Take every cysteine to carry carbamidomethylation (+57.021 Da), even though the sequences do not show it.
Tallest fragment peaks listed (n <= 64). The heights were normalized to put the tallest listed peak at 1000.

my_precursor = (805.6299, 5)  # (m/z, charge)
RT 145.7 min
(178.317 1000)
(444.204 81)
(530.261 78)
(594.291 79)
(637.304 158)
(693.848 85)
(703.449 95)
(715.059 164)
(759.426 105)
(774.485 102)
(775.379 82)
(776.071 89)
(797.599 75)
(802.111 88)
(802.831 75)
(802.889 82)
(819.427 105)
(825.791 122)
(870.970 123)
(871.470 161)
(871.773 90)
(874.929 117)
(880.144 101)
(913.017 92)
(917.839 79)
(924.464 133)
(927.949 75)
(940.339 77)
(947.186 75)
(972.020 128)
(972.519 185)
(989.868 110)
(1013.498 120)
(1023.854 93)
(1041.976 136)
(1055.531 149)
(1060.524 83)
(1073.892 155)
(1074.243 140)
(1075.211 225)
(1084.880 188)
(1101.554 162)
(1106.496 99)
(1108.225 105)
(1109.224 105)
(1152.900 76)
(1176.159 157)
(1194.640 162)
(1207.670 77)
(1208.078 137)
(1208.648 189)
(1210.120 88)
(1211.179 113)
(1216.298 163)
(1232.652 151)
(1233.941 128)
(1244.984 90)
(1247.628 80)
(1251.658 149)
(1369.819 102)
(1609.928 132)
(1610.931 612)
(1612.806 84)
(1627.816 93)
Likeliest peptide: KFSIPLASPAQVLDPDKNIQLGAAYLSQVHSQFNGNR
P(correct): 0.90
Monoisotopic mass: 4023.0966 Da | Bond coverage: 14 of 36 | Order taken from the database: K1-F2, S3-L6, P9-L13, D14-K17, N18-L21, G22-A23, S27-F33, N36-R37
Fragment annotation:
(178.317 1000) = ?
(444.204 81) = z_4
(530.261 78) = ?
(594.291 79) = ?
(637.304 158) = y_11++
(693.848 85) = y_12++
(703.449 95) = c_6
(715.059 164) = ?
(759.426 105) = b_21+++
(774.485 102) = c_7
(775.379 82) = y_13++
(776.071 89) = ?
(797.599 75) = ?
(802.111 88) = b_23+++
(802.831 75) = ?
(802.889 82) = z_14++
(819.427 105) = ?
(825.791 122) = b_24+++
(870.970 123) = ?
(871.470 161) = ?
(871.773 90) = ?
(874.929 117) = y_16++
(880.144 101) = b_25+++
(913.017 92) = c_17++
(917.839 79) = b_26+++
(924.464 133) = ?
(927.949 75) = ?
(940.339 77) = ?
(947.186 75) = ?
(972.020 128) = ?
(972.519 185) = ?
(989.868 110) = ?
(1013.498 120) = ?
(1023.854 93) = ?
(1041.976 136) = ?
(1055.531 149) = z_29+++
(1060.524 83) = ?
(1073.892 155) = ?
(1074.243 140) = ?
(1075.211 225) = ?
(1084.880 188) = ?
(1101.554 162) = ?
(1106.496 99) = ?
(1108.225 105) = z_31+++
(1109.224 105) = ?
(1152.900 76) = ?
(1176.159 157) = ?
(1194.640 162) = c_33+++
(1207.670 77) = ?
(1208.078 137) = ?
(1208.648 189) = ?
(1210.120 88) = ?
(1211.179 113) = c_23++
(1216.298 163) = ?
(1232.652 151) = c_34+++
(1233.941 128) = ?
(1244.984 90) = z_35+++
(1247.628 80) = ?
(1251.658 149) = c_35+++
(1369.819 102) = c_13
(1609.928 132) = ?
(1610.931 612) = ?
(1612.806 84) = ?
(1627.816 93) = ?

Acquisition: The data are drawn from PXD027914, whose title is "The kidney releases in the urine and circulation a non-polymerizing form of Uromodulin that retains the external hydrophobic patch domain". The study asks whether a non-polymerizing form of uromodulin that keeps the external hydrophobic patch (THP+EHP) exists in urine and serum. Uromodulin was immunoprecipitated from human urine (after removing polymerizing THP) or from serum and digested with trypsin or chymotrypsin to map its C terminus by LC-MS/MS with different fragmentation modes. Sample conditions: organism: Homo sapiens; method: Orbitrap Fusion Lumos, trypsin digest, EThcD. Peptides were generated by digestion with trypsin. Fragmentation by EThcD.